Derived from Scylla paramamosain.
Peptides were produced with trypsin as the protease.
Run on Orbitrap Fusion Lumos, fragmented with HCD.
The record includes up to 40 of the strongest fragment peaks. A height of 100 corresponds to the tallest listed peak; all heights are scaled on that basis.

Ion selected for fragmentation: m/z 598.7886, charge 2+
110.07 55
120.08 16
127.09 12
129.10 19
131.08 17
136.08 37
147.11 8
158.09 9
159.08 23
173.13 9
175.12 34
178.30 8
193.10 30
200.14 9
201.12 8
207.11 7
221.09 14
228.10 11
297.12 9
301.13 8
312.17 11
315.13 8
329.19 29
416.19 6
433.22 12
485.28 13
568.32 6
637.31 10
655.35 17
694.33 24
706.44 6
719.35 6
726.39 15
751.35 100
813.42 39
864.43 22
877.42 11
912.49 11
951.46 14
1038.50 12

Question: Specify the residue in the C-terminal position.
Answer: The residue is arginine (R).

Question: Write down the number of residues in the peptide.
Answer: The peptide has 12 residues.

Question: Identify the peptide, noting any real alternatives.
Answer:
1) GYVSASM(+15.99)GVPGR | very high, 99%

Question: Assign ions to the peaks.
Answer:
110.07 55 none
120.08 16 none
127.09 12 none
129.10 19 none
131.08 17 none
136.08 37 imm(Y)
147.11 8 none
158.09 9 y1-NH3
159.08 23 none
173.13 9 none
175.12 34 y1
178.30 8 none
193.10 30 a2
200.14 9 none
201.12 8 none
207.11 7 none
221.09 14 b2
228.10 11 none
297.12 9 none
301.13 8 none
312.17 11 y3-NH3
315.13 8 none
329.19 29 y3
416.19 6 none
433.22 12 none
485.28 13 y5
568.32 6 y6-CH4SO
637.31 10 none
655.35 17 y7-CH4SO
694.33 24 none
706.44 6 none
719.35 6 y7
726.39 15 y8-CH4SO
751.35 100 none
813.42 39 y9-CH4SO
864.43 22 none
877.42 11 y9
912.49 11 y10-CH4SO
951.46 14 none
1038.50 12 none